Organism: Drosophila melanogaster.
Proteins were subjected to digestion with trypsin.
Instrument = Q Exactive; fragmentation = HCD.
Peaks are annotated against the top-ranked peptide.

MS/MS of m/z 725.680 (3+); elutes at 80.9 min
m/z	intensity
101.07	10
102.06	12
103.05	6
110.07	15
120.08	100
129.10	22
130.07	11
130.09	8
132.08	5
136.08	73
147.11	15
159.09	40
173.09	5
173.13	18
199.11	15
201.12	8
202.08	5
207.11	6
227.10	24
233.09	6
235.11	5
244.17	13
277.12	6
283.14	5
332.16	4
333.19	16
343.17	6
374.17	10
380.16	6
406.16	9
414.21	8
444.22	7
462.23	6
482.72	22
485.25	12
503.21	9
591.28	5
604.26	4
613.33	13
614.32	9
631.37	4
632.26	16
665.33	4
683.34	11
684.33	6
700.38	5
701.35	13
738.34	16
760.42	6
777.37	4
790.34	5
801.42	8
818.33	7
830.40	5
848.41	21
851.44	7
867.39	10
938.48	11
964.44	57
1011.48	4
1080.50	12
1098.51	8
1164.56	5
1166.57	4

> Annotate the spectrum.
147.11 [y1 +K], 333.19 [y2 +W], 462.23 [y3 +E], 591.28 [y4 +E], 738.34 [y5 +F], 867.39 [y6 +E], 964.44 [y7 +P], 482.72 [y7++], 1164.56 [y9 +SL], 701.35 [b6], 848.41 [b7 +F], 1011.48 [b8 +Y], 1098.51 [b9 +S], 129.10 [y1-H2O], 130.09 [y1-NH3], 444.22 [y3-H2O], 683.34 [b6-H2O], 830.40 [b7-H2O], 1080.50 [b9-H2O], 173.13 [internal LS-CO], 199.11 [internal PE-CO], 201.12 [internal LS], 207.11 [internal SF-CO], 227.10 [internal PE], 235.11 [internal SF], 277.12 [internal EF], 374.17 [internal PEF], 406.16 [internal EFE], 503.21 [internal PEFE], 632.26 [internal PEFEE], 818.33 [internal PEFEEW], 102.06 [Imm-E], 120.08 [Imm-F], 136.08 [Imm-Y], 159.09 [Imm-W]

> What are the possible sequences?
KNEELSFYSLPEFEEWK, 99%

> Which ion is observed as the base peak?
m/z 120.08 is assigned as Imm-F, that is, the immonium ion of phenylalanine.

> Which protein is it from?
DNA topoisomerase 2 (Top2, P15348), residues 563 to 579.

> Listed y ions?
y1, y2, y3, y4, y5, y6, y7 and y9.